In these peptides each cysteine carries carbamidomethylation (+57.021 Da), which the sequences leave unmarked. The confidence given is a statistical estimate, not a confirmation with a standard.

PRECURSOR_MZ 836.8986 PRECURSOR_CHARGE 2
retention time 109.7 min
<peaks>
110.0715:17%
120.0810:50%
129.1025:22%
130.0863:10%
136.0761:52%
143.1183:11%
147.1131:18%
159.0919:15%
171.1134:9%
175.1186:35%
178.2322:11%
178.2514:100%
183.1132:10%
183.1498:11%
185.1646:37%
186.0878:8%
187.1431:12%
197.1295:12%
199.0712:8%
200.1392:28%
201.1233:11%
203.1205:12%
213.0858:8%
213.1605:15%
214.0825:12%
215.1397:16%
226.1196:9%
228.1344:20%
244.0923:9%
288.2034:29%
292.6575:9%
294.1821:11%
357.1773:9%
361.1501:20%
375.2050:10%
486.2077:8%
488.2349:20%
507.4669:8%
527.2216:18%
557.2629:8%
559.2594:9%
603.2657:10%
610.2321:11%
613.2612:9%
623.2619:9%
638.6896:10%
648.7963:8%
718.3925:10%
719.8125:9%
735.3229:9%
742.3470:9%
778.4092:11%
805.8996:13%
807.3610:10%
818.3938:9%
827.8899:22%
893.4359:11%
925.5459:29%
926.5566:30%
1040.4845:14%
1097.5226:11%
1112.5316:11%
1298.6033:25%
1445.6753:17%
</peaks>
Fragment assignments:
175.1186 → y(1)
288.2034 → y(2)
778.4092 → y(6)
893.4359 → y(7)
1097.5226 → y(9)
1298.6033 → y(11)
1445.6753 → y(12)
228.1344 → b(2)
375.2050 → b(3)
200.1392 → a(2)
827.8899 → parent-H2O^2
120.0810 → imm. F
Hits: {"NLFNSGFDFDIDIR": "55%", "NLFNSGFDFDLDIR": "30%"}
Mass alone cannot separate the I and L versions.
Observed mass: 1671.783 Da

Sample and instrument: The analysed material came from Moorella thermoacetica ATCC 39073. Sample conditions: strain: ATCC 39073. Digest: trypsin. Tandem mass spectra were obtained on Orbitrap Fusion Lumos by means of HCD fragmentation.